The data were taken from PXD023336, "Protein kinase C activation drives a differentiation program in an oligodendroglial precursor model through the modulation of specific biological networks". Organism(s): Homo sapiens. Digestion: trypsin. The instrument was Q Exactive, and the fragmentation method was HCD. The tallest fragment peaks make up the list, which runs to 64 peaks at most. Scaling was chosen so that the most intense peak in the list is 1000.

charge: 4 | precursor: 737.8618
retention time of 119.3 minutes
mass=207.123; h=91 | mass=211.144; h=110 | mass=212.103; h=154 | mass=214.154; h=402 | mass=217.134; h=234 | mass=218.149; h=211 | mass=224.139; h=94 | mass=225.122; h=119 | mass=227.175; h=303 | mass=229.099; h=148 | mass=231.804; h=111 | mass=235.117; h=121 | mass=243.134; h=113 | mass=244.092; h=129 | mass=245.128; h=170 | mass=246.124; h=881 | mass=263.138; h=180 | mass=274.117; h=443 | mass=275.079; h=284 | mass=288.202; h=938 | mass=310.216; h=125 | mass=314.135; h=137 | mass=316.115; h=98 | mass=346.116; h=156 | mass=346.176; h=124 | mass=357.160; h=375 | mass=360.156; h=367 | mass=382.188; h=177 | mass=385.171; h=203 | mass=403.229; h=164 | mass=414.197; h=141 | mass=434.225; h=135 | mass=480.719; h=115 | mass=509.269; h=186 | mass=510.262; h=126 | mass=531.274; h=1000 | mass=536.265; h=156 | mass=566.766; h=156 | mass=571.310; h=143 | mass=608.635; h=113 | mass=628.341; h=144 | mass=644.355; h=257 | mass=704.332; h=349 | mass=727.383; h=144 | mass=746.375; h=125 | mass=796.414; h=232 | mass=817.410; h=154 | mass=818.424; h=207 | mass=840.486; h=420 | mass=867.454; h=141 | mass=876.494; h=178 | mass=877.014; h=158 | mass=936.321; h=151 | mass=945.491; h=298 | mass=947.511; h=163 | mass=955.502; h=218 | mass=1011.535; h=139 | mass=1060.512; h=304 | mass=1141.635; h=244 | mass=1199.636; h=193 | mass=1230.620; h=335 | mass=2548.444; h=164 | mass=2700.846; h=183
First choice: SWNC[+57.0215]APGPFHLFPHTPFDPVLPSEAK, fairly high, 90%
Modified residues: carbamidomethylation on C4
Monoisotopic mass: 2947.4116 Da
Backbone bonds with an ion: 8 of 25
Protein: Exostosin-like 3 (EXTL3, O43909)
Protein positions: 603-628
Organism: Homo sapiens
Measured neutral mass: 2947.418 Da
Stretches of unproven order: S1-W2, N3-T15, P16-F17, P19-V20, S23-E24, A25-K26
Peak identities:
  218.149 y2
  434.225 y4
  531.274 y5
  644.355 y6
  840.486 y8
  955.502 y9
  1199.636 y11
  274.117 b2
  246.124 a2
  314.135 internal PSE
  346.116 internal NC[+57.0215]A
  346.176 internal TPF
  360.156 internal PFD
  382.188 internal PFH
  385.171 internal PSEA